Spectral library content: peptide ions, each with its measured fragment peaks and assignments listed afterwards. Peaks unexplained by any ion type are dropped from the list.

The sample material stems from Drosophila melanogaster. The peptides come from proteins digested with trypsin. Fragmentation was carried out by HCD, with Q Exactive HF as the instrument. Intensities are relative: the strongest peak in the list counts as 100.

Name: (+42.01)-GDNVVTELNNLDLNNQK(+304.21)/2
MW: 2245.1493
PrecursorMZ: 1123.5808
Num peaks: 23
100.040 11 b1+
201.123 6 internal-VT
215.066 22 b2+
228.133 4 internal-LN
230.077 35 internal-DN
231.097 4 internal-TE
301.114 14 a3+
311.097 8 b3-H2O+
329.109 90 b3+
400.182 43 a4+
428.177 100 b4+
451.316 21 y1+
527.246 20 b5+
562.348 5 y2-NH3+
579.372 6 y2+
610.284 10 b6-H2O+
693.415 9 y3+
739.323 4 b7-H2O+
807.461 11 y4+
920.549 9 y5+
1035.561 8 y6+
1262.687 4 y8+
1376.733 4 y9+
Confidence in the match: 99%

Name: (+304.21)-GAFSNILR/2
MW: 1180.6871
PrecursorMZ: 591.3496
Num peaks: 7
158.092 12 y1-NH3+
175.119 100 y1+
271.175 12 y2-NH3+
362.228 14 b1+
433.263 13 b2+
781.411 29 b5+
877.489 70 b6-NH3+
Confidence in the match: 95%

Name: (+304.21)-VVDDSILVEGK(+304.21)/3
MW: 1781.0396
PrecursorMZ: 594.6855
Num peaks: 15
102.054 29 immonium E
305.206 46 tag ion
404.273 89 b1+
451.310 75 y1+
503.343 33 b2+
508.333 100 y2+
618.365 32 b3+
637.373 79 y3+
733.387 50 b4+
736.438 29 y4+
802.414 48 b5-H2O+
820.424 98 b5+
915.491 44 b6-H2O+
933.506 60 b6+
1046.586 16 b7+
Confidence in the match: 99%